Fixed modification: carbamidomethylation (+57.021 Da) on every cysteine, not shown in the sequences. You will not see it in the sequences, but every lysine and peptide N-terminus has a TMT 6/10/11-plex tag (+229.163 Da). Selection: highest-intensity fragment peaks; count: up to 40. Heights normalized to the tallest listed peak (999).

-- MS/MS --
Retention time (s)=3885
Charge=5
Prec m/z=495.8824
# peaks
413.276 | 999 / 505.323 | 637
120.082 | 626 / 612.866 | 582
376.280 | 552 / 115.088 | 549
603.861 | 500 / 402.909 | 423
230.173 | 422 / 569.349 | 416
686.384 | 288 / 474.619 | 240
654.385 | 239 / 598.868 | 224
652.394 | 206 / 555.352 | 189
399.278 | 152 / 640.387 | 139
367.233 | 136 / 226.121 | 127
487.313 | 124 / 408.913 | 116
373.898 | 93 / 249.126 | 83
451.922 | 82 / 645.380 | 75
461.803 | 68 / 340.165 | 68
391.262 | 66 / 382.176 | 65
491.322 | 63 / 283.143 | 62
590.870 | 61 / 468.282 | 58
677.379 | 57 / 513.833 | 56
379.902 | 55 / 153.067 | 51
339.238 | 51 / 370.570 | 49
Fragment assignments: 376.28 y1 | 505.32 y2 | 652.39 y3 | 367.23 b1 | 468.28 b2 | 413.28 b3++ | 461.80 b4++ | 569.35 b6++ | 379.90 b6+++ | 612.87 b7++ | 408.91 b7+++ | 686.38 b8++ | 487.31 y2-H2O | 603.86 b7-H2O++ | 677.38 b8-H2O++ | 339.24 a1 | 226.12 internal PQ | 283.14 internal PQG | 340.17 internal PQGG | 120.08 immonium F | 230.17 intact tag
Best candidate: HTKPSQSM[Oxidation]PQGGIFEK
ID confidence: 99%
Calculated monoisotopic mass: 2474.3560 Da
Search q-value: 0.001
Protein: Large ribosomal subunit protein uL24 (rplX, Q250M1)
Protein positions: 51-66
Taxon: Desulfitobacterium hafniense
Precursor neutral mass: 2474.376 Da
Order taken from the database: S5-Q6, P9-I13

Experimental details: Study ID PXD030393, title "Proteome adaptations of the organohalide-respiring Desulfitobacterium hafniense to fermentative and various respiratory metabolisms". The sample originates from Desulfitobacterium hafniense DCB-2. Protein cleavage by trypsin. Spectra were recorded on Orbitrap Fusion Lumos using HCD fragmentation.